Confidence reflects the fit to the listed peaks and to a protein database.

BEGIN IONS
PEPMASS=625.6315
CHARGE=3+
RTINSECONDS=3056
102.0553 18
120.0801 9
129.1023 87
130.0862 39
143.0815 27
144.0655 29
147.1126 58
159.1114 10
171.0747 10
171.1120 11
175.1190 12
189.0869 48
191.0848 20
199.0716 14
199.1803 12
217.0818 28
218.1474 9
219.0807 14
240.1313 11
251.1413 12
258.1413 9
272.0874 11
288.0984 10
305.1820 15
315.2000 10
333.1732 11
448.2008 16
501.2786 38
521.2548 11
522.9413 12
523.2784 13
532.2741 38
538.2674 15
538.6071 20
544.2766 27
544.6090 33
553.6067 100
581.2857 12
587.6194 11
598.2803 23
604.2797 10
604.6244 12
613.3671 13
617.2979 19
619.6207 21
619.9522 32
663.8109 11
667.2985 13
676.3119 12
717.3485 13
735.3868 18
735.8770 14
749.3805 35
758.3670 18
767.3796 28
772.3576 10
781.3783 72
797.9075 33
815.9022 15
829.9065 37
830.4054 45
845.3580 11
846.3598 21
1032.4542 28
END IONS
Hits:
  DTPPKREEM[Oxidation]VLDDS[Formyl]AK (35%)
Peak annotations:
y1 147.1126
y2 218.1474
y3 333.1732
y4 448.2008
y6 676.3119
y13++ 781.3783
y13+++ 521.2548
y14++ 829.9065
y14+++ 553.6067
b2 217.0818
y1-H2O 129.1023
y1-NH3 130.0862
y7-NH3 758.3670
y13-CH4SO++ 749.3805
y14-CH4SO++ 797.9075
b2-H2O 199.0716
a2 189.0869
precursor-H2O+++ 619.6207
precursor-NH3+++ 619.9522
immonium E 102.0553
y14++ iso1 830.4054

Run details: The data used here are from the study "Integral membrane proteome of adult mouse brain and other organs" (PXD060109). The sample material stems from Mus musculus. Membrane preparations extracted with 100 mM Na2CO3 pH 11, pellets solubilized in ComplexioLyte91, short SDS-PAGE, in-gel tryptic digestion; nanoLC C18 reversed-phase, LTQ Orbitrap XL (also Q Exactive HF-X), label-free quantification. Sample conditions: genotype: wild type; material: skeletal muscle; extract: integral membrane fraction (carbonate-extracted); time: adult. Enzymatic digestion was performed using trypsin.